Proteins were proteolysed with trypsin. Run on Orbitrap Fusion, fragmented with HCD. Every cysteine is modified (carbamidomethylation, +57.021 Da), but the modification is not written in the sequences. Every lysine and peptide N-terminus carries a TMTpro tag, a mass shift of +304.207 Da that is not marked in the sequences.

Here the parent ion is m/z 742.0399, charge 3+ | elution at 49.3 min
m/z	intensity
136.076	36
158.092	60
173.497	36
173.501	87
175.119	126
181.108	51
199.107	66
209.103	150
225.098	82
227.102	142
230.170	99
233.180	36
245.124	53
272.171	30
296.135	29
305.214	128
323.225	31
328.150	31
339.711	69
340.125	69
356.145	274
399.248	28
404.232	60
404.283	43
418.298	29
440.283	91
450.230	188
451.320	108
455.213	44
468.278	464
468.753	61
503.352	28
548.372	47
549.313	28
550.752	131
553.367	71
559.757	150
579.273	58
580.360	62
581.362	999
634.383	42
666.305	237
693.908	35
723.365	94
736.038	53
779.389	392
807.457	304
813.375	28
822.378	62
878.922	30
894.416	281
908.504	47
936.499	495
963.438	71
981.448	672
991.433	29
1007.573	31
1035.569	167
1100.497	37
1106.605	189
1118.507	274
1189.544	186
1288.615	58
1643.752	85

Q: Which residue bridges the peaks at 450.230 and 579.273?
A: Spacing 129.043 -> glutamate (E), residue mass 129.043.

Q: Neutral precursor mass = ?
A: 2223.098 Da, where the mass equals 3 times (m/z − 1.00728).

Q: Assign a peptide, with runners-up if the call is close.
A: YLPEEVAHSDISETSSR (0.99)

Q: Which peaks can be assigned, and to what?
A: 136.08 Imm-Y, 158.09 y1-NH3, 175.12 y1, 181.11 int. AH-CO, 199.11 int. PE-CO, 209.10 int. AH, 225.10 int. HS, 227.10 int. PE, 245.12 y2-NH3, 296.14 int. AHS, 305.21 tag ion, 340.13 int. HSD, 356.15 int. PEE, 440.28 a1, 450.23 y4, 455.21 int. PEEV, 468.28 b1, 550.75 y10-H2O^2+, 553.37 a2, 559.76 y10^2+, 579.27 y5, 581.36 b2, 666.31 y6, 723.37 b10^2+, 736.04 prec-H2O^3+, 779.39 y7, 807.46 b4, 813.38 y15-H2O^2+, 822.38 y15^2+, 878.92 y16^2+, 894.42 y8, 908.50 a5, 936.50 b5, 963.44 y9-H2O, 981.45 y9, 1007.57 a6, 1035.57 b6, 1100.50 y10-H2O, 1106.61 b7, 1118.51 y10, 1189.54 y11, 1288.62 y12, 1643.75 y15

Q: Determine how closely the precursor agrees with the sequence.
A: -0.1 ppm, based on a calculated m/z of 742.0399.

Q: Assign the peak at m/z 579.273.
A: The ion observed at m/z 579.273 is y5. It represents the last 5 residues (ETSSR), charge 1+.

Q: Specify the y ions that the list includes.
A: y1, y4, y5, y6, y7, y8, y9, y10, y11, y12, y15 and y16.

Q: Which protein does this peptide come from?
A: Glutamate receptor ionotropic, NMDA 2A (Grin2a, Q00959), residues 1051 to 1067.